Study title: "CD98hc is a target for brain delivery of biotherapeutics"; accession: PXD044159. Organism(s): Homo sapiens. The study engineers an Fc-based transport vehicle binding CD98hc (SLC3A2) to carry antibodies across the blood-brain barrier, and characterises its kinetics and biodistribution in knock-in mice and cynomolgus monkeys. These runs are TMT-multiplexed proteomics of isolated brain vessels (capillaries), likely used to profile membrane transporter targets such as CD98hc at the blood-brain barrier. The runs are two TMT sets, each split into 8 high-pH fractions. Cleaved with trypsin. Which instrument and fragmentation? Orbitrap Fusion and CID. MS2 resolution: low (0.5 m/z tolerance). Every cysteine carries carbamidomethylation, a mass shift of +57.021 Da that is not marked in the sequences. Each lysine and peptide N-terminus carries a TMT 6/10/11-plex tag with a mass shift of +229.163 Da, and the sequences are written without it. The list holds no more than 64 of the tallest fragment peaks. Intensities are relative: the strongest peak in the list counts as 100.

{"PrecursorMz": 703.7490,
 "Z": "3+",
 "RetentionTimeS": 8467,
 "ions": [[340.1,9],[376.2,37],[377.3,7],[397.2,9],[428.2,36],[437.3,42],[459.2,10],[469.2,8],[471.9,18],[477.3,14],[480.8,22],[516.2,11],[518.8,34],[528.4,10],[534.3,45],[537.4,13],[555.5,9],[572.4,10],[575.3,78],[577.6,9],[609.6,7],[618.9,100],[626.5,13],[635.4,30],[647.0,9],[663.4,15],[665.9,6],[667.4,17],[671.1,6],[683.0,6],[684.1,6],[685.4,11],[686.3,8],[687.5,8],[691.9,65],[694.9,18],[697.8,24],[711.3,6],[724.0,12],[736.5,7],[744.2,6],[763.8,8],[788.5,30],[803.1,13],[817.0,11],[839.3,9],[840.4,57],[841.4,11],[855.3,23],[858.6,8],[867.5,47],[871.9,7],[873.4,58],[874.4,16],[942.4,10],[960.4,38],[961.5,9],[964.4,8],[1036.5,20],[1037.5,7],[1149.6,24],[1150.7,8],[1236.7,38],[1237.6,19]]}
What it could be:
  ELPAAEPVLSPLEGTK (good, 90%)
Modifications: only the fixed ones; Molecular formula: C90[13C]8H163N19[15N]2O29; Intensity explained: 73%; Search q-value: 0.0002; Protein: Polymerase delta-interacting protein 3 (POLDIP3, Q9BY77); Stretches of unproven order: E1-A5
Annotated peaks:
mz,ion
376.2,y1
477.3,y2
534.3,y3
663.4,y4
873.4,y6
437.3,y6(2+)
960.4,y7
480.8,y7(2+)
537.4,y8(2+)
635.4,y10(2+)
711.3,b5
840.4,b6
469.2,b7(2+)
1036.5,b8
518.8,b8(2+)
1149.6,b9
575.3,b9(2+)
1236.7,b10
618.9,b10(2+)
667.4,b11(2+)
724.0,b12(2+)
788.5,b13(2+)
817.0,b14(2+)
867.5,b15(2+)
459.2,y2-H2O
516.2,y3-H2O
528.4,y8-H2O(2+)
626.5,y10-H2O(2+)
858.6,b15-H2O(2+)
697.8,parent-H2O(3+)
377.3,y1+i
841.4,b6+i
874.4,y6+i
961.5,y7+i
1037.5,b8+i
1150.7,b9+i
1237.6,b10+i